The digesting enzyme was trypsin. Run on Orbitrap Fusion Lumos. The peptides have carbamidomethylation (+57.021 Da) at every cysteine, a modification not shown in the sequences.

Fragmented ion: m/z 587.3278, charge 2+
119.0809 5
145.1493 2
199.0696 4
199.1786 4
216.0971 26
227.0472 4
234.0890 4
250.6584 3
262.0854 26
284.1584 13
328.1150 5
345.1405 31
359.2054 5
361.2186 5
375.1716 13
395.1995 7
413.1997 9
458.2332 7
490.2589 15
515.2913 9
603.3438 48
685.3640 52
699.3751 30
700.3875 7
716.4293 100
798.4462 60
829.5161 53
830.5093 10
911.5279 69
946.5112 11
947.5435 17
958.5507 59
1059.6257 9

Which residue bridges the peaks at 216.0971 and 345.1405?
The gap amounts to 129.0434; the matching residue is glutamate (E) at residue mass 129.0426.

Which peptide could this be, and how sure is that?
TNEILLESVR (prob. 99%)

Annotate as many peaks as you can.
* 361.2186 = y3
* 490.2589 = y4
* 603.3438 = y5
* 716.4293 = y6
* 829.5161 = y7
* 958.5507 = y8
* 216.0971 = b2
* 345.1405 = b3
* 199.0696 = b2-NH3
* 328.1150 = b3-NH3

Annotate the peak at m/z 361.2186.
m/z 361.2186 corresponds to y3, i.e. the last 3 residues (SVR), charge 1+.